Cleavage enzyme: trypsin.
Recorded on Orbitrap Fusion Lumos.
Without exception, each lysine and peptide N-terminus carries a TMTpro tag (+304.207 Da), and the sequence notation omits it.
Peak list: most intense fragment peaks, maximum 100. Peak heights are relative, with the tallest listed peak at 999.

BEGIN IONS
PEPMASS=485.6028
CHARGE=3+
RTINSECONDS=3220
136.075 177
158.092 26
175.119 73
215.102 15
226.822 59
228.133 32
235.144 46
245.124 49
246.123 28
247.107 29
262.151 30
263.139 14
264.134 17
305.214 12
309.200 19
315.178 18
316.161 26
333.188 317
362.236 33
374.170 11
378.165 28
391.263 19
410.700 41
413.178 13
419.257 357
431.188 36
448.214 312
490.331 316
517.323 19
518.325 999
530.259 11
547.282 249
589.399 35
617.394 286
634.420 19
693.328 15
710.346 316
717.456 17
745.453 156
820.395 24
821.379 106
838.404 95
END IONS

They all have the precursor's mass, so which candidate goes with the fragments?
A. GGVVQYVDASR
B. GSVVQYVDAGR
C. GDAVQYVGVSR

A: GGVVQYVDASR.

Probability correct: 99%
Peak annotations:
518.325 → b3
419.257 → b2
333.188 → y3
490.331 → a3
710.346 → y6
448.214 → y4
617.394 → b4
547.282 → y5
136.075 → Y immonium
745.453 → b5
821.379 → y7-NH3
838.404 → y7
175.119 → y1
245.124 → y2-NH3
235.144 → int. YV-CO
410.700 → y7-H2O(2+)
431.188 → y4-NH3
589.399 → a4
362.236 → b1
228.133 → int. VQ
262.151 → y2
378.165 → int. YVD
158.092 → y1-NH3
316.161 → y3-NH3
820.395 → y7-H2O
391.263 → a2
315.178 → y3-H2O
717.456 → a5
215.102 → int. VD
263.139 → int. YV
305.214 → whole tag
530.259 → y5-NH3